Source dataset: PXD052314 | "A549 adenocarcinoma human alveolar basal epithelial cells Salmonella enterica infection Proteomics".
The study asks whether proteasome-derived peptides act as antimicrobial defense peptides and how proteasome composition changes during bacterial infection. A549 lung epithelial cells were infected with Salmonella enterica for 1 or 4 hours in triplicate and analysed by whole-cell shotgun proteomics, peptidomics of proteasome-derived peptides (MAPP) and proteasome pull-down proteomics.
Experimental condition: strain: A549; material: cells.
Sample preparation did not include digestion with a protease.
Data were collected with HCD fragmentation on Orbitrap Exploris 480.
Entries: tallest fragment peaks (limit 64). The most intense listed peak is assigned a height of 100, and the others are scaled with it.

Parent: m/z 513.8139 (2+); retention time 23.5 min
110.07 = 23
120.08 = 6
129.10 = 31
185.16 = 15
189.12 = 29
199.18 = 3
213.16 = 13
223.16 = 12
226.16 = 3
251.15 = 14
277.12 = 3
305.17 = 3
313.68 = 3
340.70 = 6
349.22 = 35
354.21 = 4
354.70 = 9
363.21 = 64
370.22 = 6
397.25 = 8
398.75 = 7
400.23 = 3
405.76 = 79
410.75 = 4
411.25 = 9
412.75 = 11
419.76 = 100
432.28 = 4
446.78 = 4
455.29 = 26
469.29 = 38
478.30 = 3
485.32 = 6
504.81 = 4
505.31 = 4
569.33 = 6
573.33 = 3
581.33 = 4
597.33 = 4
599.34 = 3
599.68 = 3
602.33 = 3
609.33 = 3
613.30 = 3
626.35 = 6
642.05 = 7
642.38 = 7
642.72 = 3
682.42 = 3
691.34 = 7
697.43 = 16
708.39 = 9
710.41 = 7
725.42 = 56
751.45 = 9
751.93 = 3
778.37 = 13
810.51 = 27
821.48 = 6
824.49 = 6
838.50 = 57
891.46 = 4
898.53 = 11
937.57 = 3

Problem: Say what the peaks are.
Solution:
189.12 y2
751.45 y7
898.53 y8
569.33 b4
626.35 b5
313.68 b5^2
725.42 b6
363.21 b6^2
838.50 b7
419.76 b7^2
937.57 b8
469.29 b8^2
609.33 b5-NH3
305.17 b5-NH3^2
708.39 b6-NH3
354.21 b6-H2O^2
354.70 b6-NH3^2
821.48 b7-NH3
410.75 b7-H2O^2
411.25 b7-NH3^2
697.43 a6
810.51 a7
504.81 p-H2O^2
185.16 internal VI-CO
213.16 internal VI
110.07 Imm-H
120.08 Imm-F

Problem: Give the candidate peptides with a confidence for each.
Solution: KFRHGVIVA - 99%